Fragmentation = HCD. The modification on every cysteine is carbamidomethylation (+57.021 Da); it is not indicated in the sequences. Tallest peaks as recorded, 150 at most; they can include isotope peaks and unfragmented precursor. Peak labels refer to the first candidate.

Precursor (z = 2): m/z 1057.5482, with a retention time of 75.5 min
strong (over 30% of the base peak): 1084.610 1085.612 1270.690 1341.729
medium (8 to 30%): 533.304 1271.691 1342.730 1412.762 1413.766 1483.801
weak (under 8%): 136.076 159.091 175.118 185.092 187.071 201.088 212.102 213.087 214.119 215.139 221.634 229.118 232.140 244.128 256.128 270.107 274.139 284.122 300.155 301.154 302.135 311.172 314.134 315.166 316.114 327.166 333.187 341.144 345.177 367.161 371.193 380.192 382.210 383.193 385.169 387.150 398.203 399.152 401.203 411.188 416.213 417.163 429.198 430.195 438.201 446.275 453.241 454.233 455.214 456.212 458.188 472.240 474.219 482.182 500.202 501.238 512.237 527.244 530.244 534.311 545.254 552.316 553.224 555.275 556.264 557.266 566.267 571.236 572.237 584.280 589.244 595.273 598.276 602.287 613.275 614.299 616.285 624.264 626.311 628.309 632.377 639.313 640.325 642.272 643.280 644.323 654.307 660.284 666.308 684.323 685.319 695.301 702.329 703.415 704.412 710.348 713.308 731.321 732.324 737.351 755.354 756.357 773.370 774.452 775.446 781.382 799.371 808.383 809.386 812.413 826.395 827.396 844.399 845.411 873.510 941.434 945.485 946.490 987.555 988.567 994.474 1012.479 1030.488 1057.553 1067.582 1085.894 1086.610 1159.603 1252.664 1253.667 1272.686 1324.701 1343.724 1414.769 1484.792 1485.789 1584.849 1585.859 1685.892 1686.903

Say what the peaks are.
1084.610 y11
1270.690 y12
1085.612 y11 iso1
1341.729 y13
1412.762 y14
1271.691 y12 iso1
1342.730 y13 iso1
1413.766 y14 iso1
1483.801 y15
533.304 y5
1484.792 y15 iso1
1584.849 y16
774.452 y8
333.187 y3
229.118 b2
300.155 b3
1086.610 y11 iso2
1585.859 y16 iso1
826.395 b9-H2O
316.114 internal DAE
755.354 b8-H2O
703.415 y7
201.088 internal AE
844.399 b9
1685.892 y17
1272.686 y12 iso2
773.370 b8
429.198 b4
1067.582 y11-NH3
1343.724 y13 iso2
632.377 y6
187.071 internal DA
987.555 y10
417.163 internal DAET
613.275 b6-H2O
446.275 y4
1414.769 y14 iso2
684.323 b7-H2O
302.135 internal AET
1686.903 y17 iso1
175.118 y1
702.329 b7
512.237 b5-H2O
1030.488 b10
232.140 y2
401.203 a4
530.244 b5
315.166 internal TAAA
1253.667 y12-NH3
552.316 internal PNVAAV
873.510 y9
159.091 imm. W
1057.553 prec(2+)
345.177 internal TTAA
284.122 internal AET-H2O
534.311 y5 iso1
256.128 internal TTA-H2O
411.188 b4-H2O
756.357 b8-H2O iso1
1485.789 y15 iso2
827.396 b9-H2O iso1
244.128 internal TAA
215.139 internal IT
1012.479 b10-H2O
988.567 y10 iso1
311.172 internal PNV
212.102 internal PN
1252.664 y12-H2O
1324.701 y13-NH3
274.139 internal TTA
214.119 internal NV
382.210 internal PNVA
704.412 y7 iso1

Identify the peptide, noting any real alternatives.
* IDAETTAAAWPNVAAVSITGR (99%)

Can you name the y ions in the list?
y1, y2, y3, y4, y5, y6, y7, y8, y9, y10, y11, y12, y13, y14, y15, y16 and y17.

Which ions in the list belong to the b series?
b2, b3, b4, b5, b7, b8, b9 and b10.